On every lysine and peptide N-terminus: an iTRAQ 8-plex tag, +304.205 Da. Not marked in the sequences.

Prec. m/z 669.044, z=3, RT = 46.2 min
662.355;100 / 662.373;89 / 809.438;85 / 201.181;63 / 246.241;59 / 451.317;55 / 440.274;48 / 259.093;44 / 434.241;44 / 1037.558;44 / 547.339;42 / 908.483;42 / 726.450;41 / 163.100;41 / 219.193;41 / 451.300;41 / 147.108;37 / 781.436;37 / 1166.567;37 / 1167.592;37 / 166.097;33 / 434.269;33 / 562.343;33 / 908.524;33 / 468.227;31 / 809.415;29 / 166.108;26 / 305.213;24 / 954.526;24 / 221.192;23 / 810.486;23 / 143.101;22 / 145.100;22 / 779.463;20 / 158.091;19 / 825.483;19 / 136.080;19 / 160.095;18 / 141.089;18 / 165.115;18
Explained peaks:
| m/z | ion |
|---|---|
| 451.317 | y1 |
| 726.450 | y3 |
| 547.339 | b2 |
| 662.373 | b3 |
| 809.438 | b4 |
| 1037.558 | b6 |
| 1166.567 | b7 |
| 562.343 | y2-NH3 |
| 305.213 | tag ion |
Suggested sequence: EIDFVEELFQK
Confidence: 0.90
Calculated monoisotopic mass: 2004.1029 Da
Share of listed intensity explained: 30%
Bonds covered: 7 of 10
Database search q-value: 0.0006
Precursor neutral mass: 2004.110 Da

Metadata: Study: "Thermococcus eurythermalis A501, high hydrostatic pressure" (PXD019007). The sample is from Thermococcus eurythermalis. Quantitative proteomics of the hyperthermophilic, piezophilic archaeon Thermococcus eurythermalis A501 under extreme stresses, here high hydrostatic pressure. Cells grown at 40 MPa (at 85°C and 95°C) were compared with the optimal condition (85°C, pH 7, 2.3% NaCl, 10 MPa), using quadruplicate cultures and 8-plex iTRAQ labelling. The sample: strain: A501; material: cells; medium: Thermococcales rich medium; genome: CP008887-CP008888. The protease used was trypsin. Measurements were performed with TripleTOF 5600 as the instrument.